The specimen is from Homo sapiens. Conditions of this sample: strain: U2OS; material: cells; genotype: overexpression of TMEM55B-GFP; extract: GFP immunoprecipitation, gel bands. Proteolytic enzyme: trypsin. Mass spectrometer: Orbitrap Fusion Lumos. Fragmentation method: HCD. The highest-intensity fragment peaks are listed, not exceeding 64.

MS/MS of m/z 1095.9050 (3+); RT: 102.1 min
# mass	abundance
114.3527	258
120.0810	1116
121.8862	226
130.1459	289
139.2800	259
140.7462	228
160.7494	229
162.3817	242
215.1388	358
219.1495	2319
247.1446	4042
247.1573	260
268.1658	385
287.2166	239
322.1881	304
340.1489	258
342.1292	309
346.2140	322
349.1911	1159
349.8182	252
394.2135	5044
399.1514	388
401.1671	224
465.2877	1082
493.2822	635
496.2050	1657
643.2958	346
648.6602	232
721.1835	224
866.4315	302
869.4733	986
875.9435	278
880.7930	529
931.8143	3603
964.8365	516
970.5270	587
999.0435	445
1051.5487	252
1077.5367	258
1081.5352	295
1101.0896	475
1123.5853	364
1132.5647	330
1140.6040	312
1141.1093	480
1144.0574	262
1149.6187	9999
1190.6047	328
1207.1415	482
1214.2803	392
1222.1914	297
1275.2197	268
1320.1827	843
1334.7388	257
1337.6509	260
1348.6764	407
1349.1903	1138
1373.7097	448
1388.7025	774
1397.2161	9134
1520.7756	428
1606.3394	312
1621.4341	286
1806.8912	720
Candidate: FVFVPGPEDPGFGSILPRPPLAESITNEFR
Estimated probability: 0.90
Modified residues: none
Theoretical neutral mass: 3284.6870 Da
Precursor error: +1.9 ppm
Bond coverage: 12 of 29
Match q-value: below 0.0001
Protein: DNA polymerase epsilon subunit 2 (POLE2, P56282)
Protein positions: 361-390
Organism: Homo sapiens
Annotation: {"imm F": 120.0810, "int(IT)": 215.1388, "a(2)": 219.1495, "b(2)": 247.1446, "y(2)": 322.1881, "int(PED)": 342.1292, "int(VFV)": 346.2140, "b(3)": 394.2135, "int(GPED)": 399.1514, "a(4)": 465.2877, "b(4)": 493.2822, "int(PGPED)": 496.2050, "y(7)": 866.4315, "y(27)+++": 964.8365, "y(17)++": 970.5270, "y(18)++": 999.0435, "y(20)++": 1101.0896, "y(21)-H2O++": 1140.6040, "y(21)-NH3++": 1141.1093, "y(21)++": 1149.6187, "y(22)++": 1207.1415, "y(24)++": 1320.1827, "y(12)": 1373.7097, "y(26)-NH3++": 1388.7025, "y(26)++": 1397.2161}